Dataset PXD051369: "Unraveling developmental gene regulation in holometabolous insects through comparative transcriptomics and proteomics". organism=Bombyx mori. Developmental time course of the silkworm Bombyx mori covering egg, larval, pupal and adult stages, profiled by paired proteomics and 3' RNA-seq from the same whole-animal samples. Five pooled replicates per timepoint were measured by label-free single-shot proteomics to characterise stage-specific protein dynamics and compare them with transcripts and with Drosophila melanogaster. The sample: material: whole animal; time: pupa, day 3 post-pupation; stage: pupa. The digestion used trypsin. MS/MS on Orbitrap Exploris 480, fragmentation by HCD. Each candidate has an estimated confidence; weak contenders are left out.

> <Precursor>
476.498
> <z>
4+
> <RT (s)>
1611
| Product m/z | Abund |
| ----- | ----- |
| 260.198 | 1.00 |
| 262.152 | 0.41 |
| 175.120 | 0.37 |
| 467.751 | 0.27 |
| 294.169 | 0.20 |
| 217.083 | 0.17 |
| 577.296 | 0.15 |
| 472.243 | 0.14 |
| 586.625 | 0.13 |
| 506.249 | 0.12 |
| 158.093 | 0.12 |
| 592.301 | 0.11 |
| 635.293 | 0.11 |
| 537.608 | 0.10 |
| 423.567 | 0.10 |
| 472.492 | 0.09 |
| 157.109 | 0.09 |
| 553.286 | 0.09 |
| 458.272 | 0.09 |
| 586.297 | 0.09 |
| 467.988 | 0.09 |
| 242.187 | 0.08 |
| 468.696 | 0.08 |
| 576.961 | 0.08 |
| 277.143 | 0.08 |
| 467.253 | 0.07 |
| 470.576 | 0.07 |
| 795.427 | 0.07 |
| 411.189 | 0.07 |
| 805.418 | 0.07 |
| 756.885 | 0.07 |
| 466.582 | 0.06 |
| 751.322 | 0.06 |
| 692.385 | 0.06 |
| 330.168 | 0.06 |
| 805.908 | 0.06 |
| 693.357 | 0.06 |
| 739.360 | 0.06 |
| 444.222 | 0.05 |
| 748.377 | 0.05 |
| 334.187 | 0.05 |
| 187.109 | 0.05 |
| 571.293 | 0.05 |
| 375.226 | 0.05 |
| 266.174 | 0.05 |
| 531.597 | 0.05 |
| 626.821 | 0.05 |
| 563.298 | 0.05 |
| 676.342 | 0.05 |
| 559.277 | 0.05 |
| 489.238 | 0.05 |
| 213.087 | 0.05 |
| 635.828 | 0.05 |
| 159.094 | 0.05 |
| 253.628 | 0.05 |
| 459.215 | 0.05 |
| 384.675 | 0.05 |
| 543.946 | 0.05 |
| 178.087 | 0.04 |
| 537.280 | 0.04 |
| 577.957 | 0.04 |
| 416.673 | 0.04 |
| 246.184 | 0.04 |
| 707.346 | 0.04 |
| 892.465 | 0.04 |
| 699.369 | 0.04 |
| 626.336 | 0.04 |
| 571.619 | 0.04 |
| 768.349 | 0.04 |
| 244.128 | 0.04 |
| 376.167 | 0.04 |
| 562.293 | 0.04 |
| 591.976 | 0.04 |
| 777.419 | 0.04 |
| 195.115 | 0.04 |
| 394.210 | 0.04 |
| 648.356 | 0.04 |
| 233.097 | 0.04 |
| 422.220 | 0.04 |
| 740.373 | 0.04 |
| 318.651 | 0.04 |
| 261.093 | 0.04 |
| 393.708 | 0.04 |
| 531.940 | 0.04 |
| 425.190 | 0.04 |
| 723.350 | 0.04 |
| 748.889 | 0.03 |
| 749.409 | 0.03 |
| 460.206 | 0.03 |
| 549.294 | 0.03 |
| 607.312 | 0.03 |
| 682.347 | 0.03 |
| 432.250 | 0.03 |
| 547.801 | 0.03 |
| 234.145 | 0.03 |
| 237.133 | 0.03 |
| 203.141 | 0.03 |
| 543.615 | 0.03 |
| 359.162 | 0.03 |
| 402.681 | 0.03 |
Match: RHPDEWRPAERPTQK (0.99)
Modifications: none; Elemental formula: C82H127N29O24; Theoretical neutral mass: 1901.9609 Da; Bonds covered: 8 of 14; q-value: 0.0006; Protein match: Titin (A0A8R2R2V0); Protein positions: 2446-2460; Species: Bombyx mori; Order not fixed by the main ion series: R1-H2, P8-T13
Peaks accounted for:
423.567,y_10³⁺
699.369,y_11²⁺ +E
466.582,y_11³⁺
756.885,y_12²⁺ +D
805.418,y_13²⁺ +P
537.280,y_13³⁺
294.169,b_2 +RH
506.249,b_4 +PD
253.628,b_4²⁺
635.293,b_5 +E
411.189,b_6²⁺ +W
489.238,b_7²⁺ +R
543.615,b_13³⁺
586.297,b_14³⁺ +Q
626.336,y_10-NH3²⁺
748.377,y_12-NH3²⁺
277.143,b_2-NH3
187.109,b_3-H2O²⁺
402.681,b_6-NH3²⁺
707.346,b_11-NH3²⁺
805.908,b_13-H2O²⁺
266.174,a_2
472.243,prec-NH3⁴⁺
159.094,imm(W)
472.492,prec-NH3⁴⁺ M+1
543.946,b_13³⁺ M+1